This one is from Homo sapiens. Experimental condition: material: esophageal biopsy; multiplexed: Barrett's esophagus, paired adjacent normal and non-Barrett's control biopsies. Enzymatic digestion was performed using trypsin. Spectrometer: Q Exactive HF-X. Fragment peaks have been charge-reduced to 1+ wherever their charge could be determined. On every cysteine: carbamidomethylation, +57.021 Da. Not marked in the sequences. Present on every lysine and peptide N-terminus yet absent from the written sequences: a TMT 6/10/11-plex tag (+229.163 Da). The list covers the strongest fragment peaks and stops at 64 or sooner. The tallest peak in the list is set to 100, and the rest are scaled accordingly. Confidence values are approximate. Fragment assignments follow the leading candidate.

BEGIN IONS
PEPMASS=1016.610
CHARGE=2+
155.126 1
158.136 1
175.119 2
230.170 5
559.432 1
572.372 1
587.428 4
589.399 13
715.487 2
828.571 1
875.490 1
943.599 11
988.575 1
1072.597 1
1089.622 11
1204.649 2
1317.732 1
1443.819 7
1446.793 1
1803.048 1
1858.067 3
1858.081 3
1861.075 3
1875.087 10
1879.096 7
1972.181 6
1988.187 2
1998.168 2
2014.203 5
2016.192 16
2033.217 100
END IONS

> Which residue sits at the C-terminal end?
Arginine, i.e. R.

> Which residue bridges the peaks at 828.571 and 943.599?
The difference is 115.028, which corresponds to aspartate (D), residue mass 115.027.

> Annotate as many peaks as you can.
175.119 y1
230.170 cleaved tag
559.432 a1
572.372 y3-NH3
587.428 b1
589.399 y3
715.487 b2
828.571 b3
875.490 y6
943.599 b4
988.575 y7
1072.597 y8-NH3
1089.622 y8
1204.649 y9
1317.732 y10
1443.819 b9

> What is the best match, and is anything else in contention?
  KQLDTLGNDKGR (prob. 99%)

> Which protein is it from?
Keratin, type II cytoskeletal 4 (KRT4, P19013), residues 197 to 208.